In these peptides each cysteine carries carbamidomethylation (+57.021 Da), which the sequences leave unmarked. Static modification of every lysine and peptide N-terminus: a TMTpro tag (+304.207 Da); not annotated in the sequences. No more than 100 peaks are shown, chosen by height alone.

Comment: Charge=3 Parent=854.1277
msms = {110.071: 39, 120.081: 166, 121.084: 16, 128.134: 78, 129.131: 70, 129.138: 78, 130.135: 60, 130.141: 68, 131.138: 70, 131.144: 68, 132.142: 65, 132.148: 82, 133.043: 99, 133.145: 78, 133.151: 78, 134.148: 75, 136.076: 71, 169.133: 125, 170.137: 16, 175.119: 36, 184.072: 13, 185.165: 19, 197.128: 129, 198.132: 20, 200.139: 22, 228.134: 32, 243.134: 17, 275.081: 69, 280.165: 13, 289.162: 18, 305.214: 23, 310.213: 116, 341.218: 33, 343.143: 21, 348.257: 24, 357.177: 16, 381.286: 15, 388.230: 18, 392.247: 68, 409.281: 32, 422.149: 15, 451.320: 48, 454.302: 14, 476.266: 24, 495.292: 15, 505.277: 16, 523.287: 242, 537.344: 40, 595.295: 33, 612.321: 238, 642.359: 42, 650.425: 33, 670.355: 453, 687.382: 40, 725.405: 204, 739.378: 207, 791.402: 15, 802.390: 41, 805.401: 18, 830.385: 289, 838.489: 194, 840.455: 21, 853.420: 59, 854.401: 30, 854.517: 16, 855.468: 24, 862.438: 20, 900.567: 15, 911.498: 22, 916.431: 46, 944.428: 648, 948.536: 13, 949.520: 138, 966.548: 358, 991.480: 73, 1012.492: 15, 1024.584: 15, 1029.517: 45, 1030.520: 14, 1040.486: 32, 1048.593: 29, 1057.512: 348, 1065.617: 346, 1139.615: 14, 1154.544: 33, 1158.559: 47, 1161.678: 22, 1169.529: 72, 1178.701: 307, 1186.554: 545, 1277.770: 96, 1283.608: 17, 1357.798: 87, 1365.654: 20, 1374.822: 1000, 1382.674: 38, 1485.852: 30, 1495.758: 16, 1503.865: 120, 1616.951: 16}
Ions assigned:
175.119,y1 +R
289.162,y2 +N
388.230,y3 +V
612.321,y5 +HS
725.405,y6 +I
838.489,y7 +L
966.548,y8 +Q
1065.617,y9 +V
1178.701,y10 +L
1277.770,y11 +V
1374.822,y12 +P
1503.865,y13 +E
1616.951,y14 +L
392.247,b1 +S
523.287,b2 +M
670.355,b3 +F
830.385,b4 +C
944.428,b5 +N
1057.512,b6 +L
1186.554,b7 +E
1283.608,b8 +P
1382.674,b9 +V
1495.758,b10 +L
595.295,y5-NH3
948.536,y8-H2O
949.520,y8-NH3
1048.593,y9-NH3
1161.678,y10-NH3
1357.798,y12-NH3
1485.852,y13-H2O
505.277,b2-H2O
1040.486,b6-NH3
1169.529,b7-NH3
1365.654,b9-NH3
495.292,a2
642.359,a3
802.390,a4
916.431,a5
1029.517,a6
1158.559,a7
169.133,PV-CO internal
197.128,PV internal
200.139,NL-CO internal
228.134,NL internal
243.134,LE internal
275.081,CN internal
310.213,PVL internal
341.218,LVQ internal
357.177,NLE internal
409.281,PVLV internal
422.149,FCN internal
454.302,LVQL internal
650.425,PVLVQL internal
110.071,imm(H)
120.081,imm(F)
133.043,imm(C(cam))
305.214,intact tag
128.134,reporter ion
129.131,reporter ion
129.138,reporter ion
130.135,reporter ion
130.141,reporter ion
131.138,reporter ion
131.144,reporter ion
132.142,reporter ion
132.148,reporter ion
133.145,reporter ion
133.151,reporter ion
134.148,reporter ion
121.084,imm(F) isotope
170.137,PV-CO internal isotope
198.132,PV internal isotope
1030.520,a6 isotope
Suggested sequence: SMFCNLEPVLVQLIHSVNR
Probability correct: 99%
PTMs: only the fixed ones
Elemental formula: C107[13C]7H187N29[15N]2O31S2
Theoretical neutral mass: 2559.3626 Da
Mass error: -0.5 ppm
Matched intensity: 90%
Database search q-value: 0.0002
Measured neutral mass: 2559.361 Da
Stretches of unproven order: H15-S16

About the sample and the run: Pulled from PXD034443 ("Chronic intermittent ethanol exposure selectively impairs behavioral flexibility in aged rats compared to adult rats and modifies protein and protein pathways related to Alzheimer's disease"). Species sampled: Rattus norvegicus. Recorded for this sample: material: hippocampus; time: aged (70 weeks old at start); tmt mix: ethanol gavage and water gavage rats; fraction: 1. Digestion: trypsin. These spectra were measured on Q Exactive HF.